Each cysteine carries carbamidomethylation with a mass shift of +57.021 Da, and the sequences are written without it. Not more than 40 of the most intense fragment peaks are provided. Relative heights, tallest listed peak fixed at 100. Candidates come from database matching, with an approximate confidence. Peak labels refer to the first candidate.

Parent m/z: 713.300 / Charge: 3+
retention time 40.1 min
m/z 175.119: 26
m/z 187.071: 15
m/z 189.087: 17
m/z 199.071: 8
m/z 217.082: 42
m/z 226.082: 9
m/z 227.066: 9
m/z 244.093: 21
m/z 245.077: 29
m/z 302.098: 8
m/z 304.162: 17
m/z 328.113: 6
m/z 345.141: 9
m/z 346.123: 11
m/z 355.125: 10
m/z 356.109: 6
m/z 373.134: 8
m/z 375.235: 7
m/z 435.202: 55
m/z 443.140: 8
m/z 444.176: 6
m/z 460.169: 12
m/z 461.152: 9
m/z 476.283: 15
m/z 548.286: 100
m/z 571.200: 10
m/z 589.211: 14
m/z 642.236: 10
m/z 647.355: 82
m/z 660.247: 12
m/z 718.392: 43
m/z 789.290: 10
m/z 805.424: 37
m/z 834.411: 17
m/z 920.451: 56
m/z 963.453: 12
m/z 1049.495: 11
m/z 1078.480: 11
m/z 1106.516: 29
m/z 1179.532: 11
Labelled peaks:
175.119: y1 +R
304.162: y2 +E
435.202: y3 +M
548.286: y4 +L
647.355: y5 +V
718.392: y6 +A
805.424: y7 +S
920.451: y8 +D
1049.495: y9 +E
1106.516: y10 +G
217.082: b2 +SE
346.123: b3 +Q(+0.98)
461.152: b4 +D
589.211: b5 +Q
660.247: b6 +A
789.290: b7 +E
199.071: b2-H2O
328.113: b3-H2O
443.140: b4-H2O
571.200: b5-H2O
642.236: b6-H2O
189.087: a2
187.071: EG internal
244.093: DQ internal
245.077: Q(+0.98)D internal
302.098: GED internal
373.134: Q(+0.98)DQ internal
444.176: Q(+0.98)DQA internal
Sequences that fit:
1) SEQ(+0.98)DQAENEGEDSAVLMER | 80%
2) SEQDQ(+0.98)AENEGEDSAVLMER | 20%

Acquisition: This one is from Homo sapiens. Peptides were produced with trypsin as the protease. The spectra were recorded with HCD fragmentation.